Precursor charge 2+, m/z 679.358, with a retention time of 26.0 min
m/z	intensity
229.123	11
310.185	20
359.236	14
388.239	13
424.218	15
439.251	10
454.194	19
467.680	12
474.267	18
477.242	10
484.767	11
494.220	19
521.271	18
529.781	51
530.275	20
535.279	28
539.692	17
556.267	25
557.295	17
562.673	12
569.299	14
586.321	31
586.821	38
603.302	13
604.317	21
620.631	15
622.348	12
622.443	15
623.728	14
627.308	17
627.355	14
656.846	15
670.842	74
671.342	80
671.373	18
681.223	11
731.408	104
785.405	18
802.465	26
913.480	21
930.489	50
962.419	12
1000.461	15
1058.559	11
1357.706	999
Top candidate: DALQQAKEDLAR
Estimated probability: 0.99
Modifications: none
Formula: C56H96N18O21
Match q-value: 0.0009
Source protein: Keratin, type II cytoskeletal 1 (KRT1, P04264)
Position in protein: 449-460
Protein's organism: Homo sapiens
Order not shown by the fragments: D1-A2, L10-R12
Explained peaks: precursor (1357.706), y6 (731.408), precursor-NH3++ isotope (671.342), precursor-NH3++ (670.842), y9++ (529.781), y8 (930.489), y10++ isotope (586.821), y10++ (586.321), b5 (556.267), y8-NH3 (913.480), y4 (474.267), y9-NH3++ (521.271), y7-NH3 (785.405), b6 (627.308), y3 (359.236), y5 (603.302), y9 (1058.559)

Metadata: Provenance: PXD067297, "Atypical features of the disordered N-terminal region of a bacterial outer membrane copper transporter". Organism of origin: Caulobacter vibrioides NA1000. Conditions of this sample: strain: NA1000; medium: PYE. The digestion used trypsin. Instrument: timsTOF Pro.